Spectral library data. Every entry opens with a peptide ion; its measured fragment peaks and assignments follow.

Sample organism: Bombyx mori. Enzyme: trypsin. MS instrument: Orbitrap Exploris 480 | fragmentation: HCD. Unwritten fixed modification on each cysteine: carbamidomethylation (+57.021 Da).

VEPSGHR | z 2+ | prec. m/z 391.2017
84.045 41 immonium E-18
84.081 128
86.097 65
102.055 138 immonium E
102.844 18
110.071 101 immonium H
112.087 43 immonium R-17
116.071 20
127.087 40
129.102 114
130.087 64
136.076 45
147.113 124
149.023 281
156.077 64
157.098 57 int. PS-28
158.093 54 y1-17
167.034 49
175.119 312 y1
183.113 47
185.093 39 int. PS
201.104 12
201.123 585 a2
217.137 55
229.118 209 b2
251.047 30
255.145 19
268.142 38 y5-18^2+
272.173 70
276.166 28
277.146 518 y5^2+
277.181 34
312.179 33 y2
327.151 17
332.662 121 y6-18^2+
351.179 29
355.505 17
356.069 28
369.200 151 y3
373.186 36
374.174 36
375.143 22
379.173 34 int. PSGH
396.200 21
439.210 23 y4-17
456.231 525 y4
481.176 19
483.266 32
487.661 25
493.253 30
505.264 28
505.675 23
511.264 62
535.275 50 y5-18
536.261 69 y5-17
537.257 20
553.284 999 y5
664.314 27 y6-18
682.326 57 y6
Match confidence: 0.99